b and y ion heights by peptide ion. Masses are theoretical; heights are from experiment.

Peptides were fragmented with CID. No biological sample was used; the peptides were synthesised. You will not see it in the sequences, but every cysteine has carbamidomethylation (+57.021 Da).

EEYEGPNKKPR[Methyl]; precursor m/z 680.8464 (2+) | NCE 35
259.092 4 b2
286.187 21 y2
377.240 3 y6++
405.751 54 y7++
414.282 20 y3
422.156 3 b3
470.272 8 y8++
542.377 9 y4
551.198 6 b4
551.804 100 y9++
608.220 2 b5
616.325 25 y10++
656.420 6 y5
753.473 25 y6
810.494 70 y7
939.537 15 y8
947.411 2 b8
1075.505 13 b9
1102.600 4 y9
1172.558 1 b10

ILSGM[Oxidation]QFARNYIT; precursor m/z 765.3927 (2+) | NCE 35
567.790 5 b10++
649.322 100 b11++
652.309 4 y11++
666.357 4 y5
705.864 73 b12++
737.394 2 y6
793.391 1 b7
864.428 3 b8
884.462 2 y7
1020.530 5 b9
1134.572 2 b10
1297.636 8 b11
1303.610 2 y11

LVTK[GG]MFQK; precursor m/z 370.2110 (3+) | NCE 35
147.113 2 y1
213.160 13 b2
275.171 1 y2
278.676 4 b4++
314.207 1 b3
344.197 4 b5++
398.213 3 y5++
422.240 9 y3
448.737 100 y6++
498.271 10 y7++
553.280 7 y4

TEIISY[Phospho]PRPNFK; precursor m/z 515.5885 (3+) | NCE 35
231.098 14 b2
344.182 4 b3
457.266 1 b4
501.234 3 y7++
544.750 13 y8++
601.292 32 y9++
657.834 100 y10++
722.355 1 y11++

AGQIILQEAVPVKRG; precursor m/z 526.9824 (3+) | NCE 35
257.124 11 b3
278.682 6 y5++
328.216 11 y6++
363.735 2 y7++
370.208 11 b4
428.256 4 y8++
459.304 1 y4
483.293 14 b5
492.285 21 y9++
548.827 33 y10++
556.357 3 y5
596.377 5 b6
605.369 100 y11++
661.911 88 y12++
724.435 2 b7
726.462 13 y7
754.451 8 y14++
924.515 3 b9
1023.583 1 b10

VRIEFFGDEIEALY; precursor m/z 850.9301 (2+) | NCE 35
295.165 4 y2
366.202 1 y3
369.261 1 b3
495.245 2 y4
498.303 4 b4
603.811 3 b10++
608.329 2 y5
645.372 7 b5
668.333 8 b11++
703.851 52 b12++
737.372 8 y6
760.393 100 b13++
792.440 7 b6
909.420 2 y8
964.489 4 b8
1056.488 3 y9
1093.531 6 b9
1203.557 2 y10
1206.615 12 b10
1335.658 10 b11
1406.695 20 b12
1519.779 2 b13